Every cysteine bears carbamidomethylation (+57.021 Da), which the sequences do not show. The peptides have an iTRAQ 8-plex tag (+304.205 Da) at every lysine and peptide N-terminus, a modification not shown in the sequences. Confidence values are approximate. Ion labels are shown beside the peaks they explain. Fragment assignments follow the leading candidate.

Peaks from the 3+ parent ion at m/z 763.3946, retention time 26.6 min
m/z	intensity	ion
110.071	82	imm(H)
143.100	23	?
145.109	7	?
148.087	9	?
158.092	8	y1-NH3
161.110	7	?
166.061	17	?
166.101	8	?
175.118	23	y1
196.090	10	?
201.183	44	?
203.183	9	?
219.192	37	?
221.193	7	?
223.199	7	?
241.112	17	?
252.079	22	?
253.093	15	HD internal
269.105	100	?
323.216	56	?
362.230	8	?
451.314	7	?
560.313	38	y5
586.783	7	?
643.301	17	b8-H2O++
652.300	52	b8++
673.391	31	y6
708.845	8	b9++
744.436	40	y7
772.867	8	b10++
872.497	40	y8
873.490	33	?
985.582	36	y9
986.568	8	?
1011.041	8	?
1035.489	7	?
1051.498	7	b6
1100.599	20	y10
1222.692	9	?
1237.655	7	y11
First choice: MHTTFEHDIQALGTQVR (99%)
Mods: only the fixed ones
Mass error: -2.9 ppm
Explained intensity: 48%
Bonds covered: 8 of 16
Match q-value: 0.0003
Neutral mass: 2287.162 Da

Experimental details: Proteolytic enzyme: trypsin. Instrument for these spectra: Q Exactive.